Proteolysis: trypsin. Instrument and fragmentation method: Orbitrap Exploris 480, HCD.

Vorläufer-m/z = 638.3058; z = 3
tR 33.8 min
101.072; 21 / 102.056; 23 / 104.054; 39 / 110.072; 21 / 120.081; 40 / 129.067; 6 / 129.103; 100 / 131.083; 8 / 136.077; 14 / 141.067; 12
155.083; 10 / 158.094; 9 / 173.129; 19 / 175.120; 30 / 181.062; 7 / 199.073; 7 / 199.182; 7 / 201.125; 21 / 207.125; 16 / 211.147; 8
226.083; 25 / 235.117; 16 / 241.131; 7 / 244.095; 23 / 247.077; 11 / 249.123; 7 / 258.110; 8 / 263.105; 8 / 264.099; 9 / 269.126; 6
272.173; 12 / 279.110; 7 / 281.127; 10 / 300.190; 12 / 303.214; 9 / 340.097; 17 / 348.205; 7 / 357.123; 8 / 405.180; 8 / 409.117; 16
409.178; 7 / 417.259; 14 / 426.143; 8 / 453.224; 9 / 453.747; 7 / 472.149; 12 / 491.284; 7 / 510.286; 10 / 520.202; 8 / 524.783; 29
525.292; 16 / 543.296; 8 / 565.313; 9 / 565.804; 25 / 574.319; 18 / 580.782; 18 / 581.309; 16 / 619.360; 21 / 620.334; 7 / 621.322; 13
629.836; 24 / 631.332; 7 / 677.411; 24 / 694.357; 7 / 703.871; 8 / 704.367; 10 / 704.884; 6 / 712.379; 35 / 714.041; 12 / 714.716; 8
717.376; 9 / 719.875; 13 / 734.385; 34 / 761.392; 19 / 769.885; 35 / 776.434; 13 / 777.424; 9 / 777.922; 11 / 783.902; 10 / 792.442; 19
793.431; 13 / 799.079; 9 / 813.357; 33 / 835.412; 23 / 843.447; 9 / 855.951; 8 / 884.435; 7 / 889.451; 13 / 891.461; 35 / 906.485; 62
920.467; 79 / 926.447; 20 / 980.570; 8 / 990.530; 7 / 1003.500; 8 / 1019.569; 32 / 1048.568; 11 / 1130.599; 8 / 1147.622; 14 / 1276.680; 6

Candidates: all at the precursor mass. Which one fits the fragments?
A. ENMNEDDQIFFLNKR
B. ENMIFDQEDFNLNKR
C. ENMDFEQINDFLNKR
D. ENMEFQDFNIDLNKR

Answer: C (ENMDFEQINDFLNKR).

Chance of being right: 99%
Marked peaks:
- y1 +R, 175.120
- y2 +K, 303.214
- y3 +N, 417.259
- y5 +FL, 677.411
- y6 +D, 792.442
- y7 +N, 906.485
- y7²⁺, 453.747
- y8 +I, 1019.569
- y8²⁺, 510.286
- y9 +Q, 1147.622
- y9²⁺, 574.319
- y10 +E, 1276.680
- y11²⁺ +F, 712.379
- y12²⁺ +D, 769.885
- y13²⁺ +M, 835.412
- b2 +EN, 244.095
- y1-NH3, 158.094
- y7-NH3, 889.451
- y9-NH3, 1130.599
- y9-H2O²⁺, 565.313
- y9-NH3²⁺, 565.804
- y10-H2O²⁺, 629.836
- y11-NH3²⁺, 703.871
- b2-H2O, 226.083
- b3-H2O, 357.123
- b4-H2O, 472.149
- a1, 102.056
- int. FEQ, 405.180
- immonium Q, 101.072
- immonium M, 104.054
- immonium F, 120.081
- y11-NH3²⁺+i, 704.367
Apparently also in the isolation window: DLKWDFSIPR (2+, m/z 638.84): y2 272.173, b4 543.296, y5 619.360, y6 734.385, y7 920.467, y8 1048.568